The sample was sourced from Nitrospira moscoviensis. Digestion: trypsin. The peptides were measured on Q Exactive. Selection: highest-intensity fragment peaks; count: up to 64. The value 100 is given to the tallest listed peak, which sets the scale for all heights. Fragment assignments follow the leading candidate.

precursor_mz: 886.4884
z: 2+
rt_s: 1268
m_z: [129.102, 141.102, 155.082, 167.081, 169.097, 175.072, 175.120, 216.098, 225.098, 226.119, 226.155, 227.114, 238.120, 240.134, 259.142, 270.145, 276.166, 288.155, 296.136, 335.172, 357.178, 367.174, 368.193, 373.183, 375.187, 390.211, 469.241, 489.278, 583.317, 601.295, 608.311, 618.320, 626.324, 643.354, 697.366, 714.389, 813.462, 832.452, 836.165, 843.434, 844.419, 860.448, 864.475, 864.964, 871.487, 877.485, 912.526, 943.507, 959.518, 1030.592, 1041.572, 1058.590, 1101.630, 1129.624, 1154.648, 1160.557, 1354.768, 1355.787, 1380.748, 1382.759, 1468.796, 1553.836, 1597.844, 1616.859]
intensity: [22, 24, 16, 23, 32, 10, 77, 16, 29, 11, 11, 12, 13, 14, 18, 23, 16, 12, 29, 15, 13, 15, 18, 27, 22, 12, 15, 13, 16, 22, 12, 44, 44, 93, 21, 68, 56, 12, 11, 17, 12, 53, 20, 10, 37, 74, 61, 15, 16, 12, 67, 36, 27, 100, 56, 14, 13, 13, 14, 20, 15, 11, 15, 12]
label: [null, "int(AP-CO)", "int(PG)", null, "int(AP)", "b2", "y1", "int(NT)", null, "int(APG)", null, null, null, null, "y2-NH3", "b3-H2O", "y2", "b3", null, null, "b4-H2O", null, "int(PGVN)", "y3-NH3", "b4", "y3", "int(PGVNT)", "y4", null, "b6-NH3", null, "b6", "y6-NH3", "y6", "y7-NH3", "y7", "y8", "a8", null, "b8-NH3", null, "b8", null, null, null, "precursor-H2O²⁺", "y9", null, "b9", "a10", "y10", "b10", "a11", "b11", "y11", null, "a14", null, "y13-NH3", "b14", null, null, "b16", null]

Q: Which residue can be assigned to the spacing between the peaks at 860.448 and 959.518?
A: Difference 99.070, in line with valine (V) (residue mass 99.068).

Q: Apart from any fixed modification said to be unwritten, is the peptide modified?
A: No, none.

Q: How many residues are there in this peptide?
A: It has 17 residues.

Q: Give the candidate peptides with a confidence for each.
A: SSLSSRIEVVAPGVNTR
Reliability: firm

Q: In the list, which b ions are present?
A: b2, b3, b4, b6, b8, b9, b10, b11, b14 and b16.

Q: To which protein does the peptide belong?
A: ATP synthase subunit alpha (atpA, A0A0K2G725), residues 123 to 139.

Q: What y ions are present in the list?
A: y1, y2, y3, y4, y6, y7, y8, y9, y10 and y11.